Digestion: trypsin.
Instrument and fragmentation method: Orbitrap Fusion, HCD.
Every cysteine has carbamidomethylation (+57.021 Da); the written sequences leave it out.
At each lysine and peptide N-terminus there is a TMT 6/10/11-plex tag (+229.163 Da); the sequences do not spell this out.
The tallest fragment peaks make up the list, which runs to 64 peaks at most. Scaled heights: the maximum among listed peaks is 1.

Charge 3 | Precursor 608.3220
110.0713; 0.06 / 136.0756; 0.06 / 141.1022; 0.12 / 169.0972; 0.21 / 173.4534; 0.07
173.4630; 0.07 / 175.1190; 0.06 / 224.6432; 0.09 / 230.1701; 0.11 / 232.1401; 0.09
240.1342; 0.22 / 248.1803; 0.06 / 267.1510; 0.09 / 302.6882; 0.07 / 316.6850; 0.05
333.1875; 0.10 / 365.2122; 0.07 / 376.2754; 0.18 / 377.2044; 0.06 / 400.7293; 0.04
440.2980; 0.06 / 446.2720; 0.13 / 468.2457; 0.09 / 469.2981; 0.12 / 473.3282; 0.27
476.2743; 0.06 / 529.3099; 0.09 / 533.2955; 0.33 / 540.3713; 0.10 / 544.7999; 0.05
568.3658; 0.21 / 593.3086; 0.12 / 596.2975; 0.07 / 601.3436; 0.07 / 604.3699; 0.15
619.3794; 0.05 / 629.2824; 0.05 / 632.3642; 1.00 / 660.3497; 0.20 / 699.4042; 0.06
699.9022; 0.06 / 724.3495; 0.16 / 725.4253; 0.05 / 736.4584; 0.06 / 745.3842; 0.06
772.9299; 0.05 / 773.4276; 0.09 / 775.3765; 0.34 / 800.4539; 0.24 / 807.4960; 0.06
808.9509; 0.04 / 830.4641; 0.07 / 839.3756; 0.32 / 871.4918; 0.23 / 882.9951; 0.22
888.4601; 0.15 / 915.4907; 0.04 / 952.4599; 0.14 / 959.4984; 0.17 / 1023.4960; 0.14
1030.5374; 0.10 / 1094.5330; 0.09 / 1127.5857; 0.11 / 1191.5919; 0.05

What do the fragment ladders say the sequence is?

The neutral mass is 1821.944 Da for the 3+ precursor at m/z 608.3220.

The y series goes from the C-terminus, and its starting value is water plus a proton (19.018):
y1 175.1190: +156.1012 = R
y2 232.1401: +57.0211 = G
y3 333.1875: +101.0474 = T
y4 446.2720: +113.0845 = L/I
y5 593.3086: +147.0366 = M(+15.99)
y6 724.3495: +131.0409 = M
y7 839.3756: +115.0261 = D
y8 952.4599: +113.0843 = L/I
y9 1023.4960: +71.0361 = A
y10 1094.5330: +71.0370 = A
y11 1191.5919: +97.0589 = P
Intact peptide (MH+) less the final y ion: 631.36 = a gap that this step does not resolve

With a proton (1.007) as the starting point, the b ladder from the N-terminus reads:
b1 377.2044: +376.1971 = M(+15.99) with the terminal +229.16
b2 476.2743: +99.0699 = V
b3 533.2955: +57.0212 = G
b4 632.3642: +99.0687 = V
b6 800.4539: +168.0897 = a gap, perhaps A + P
b7 871.4918: +71.0379 = A

Result: M[+15.9949]VGVPAALDMM[+15.9949]LTGR, 1821.935 Da (calculated). Telling L from I takes more than these masses.

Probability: 90%
Alternative assignments: M[+15.9949]VGVPAALDM[+15.9949]MLTGR 5%
Peak labels (best match): {"141.1022": "PA-28 internal", "169.0972": "PA internal", "175.1190": "y1", "230.1701": "tag ion", "232.1401": "y2", "240.1342": "PAA internal", "333.1875": "y3", "377.2044": "b1", "446.2720": "y4", "468.2457": "PAALD internal", "469.2981": "b3-64", "476.2743": "b2", "529.3099": "y5-64", "533.2955": "b3", "568.3658": "b4-64", "593.3086": "y5", "596.2975": "y11^2", "604.3699": "a4", "632.3642": "b4", "660.3497": "y6-64", "724.3495": "y6", "736.4584": "b6-64", "775.3765": "y7-64", "800.4539": "b6", "807.4960": "b7-64", "839.3756": "y7", "871.4918": "b7", "888.4601": "y8-64", "952.4599": "y8", "959.4984": "y9-64", "1023.4960": "y9", "1030.5374": "y10-64", "1094.5330": "y10", "1127.5857": "y11-64", "1191.5919": "y11"}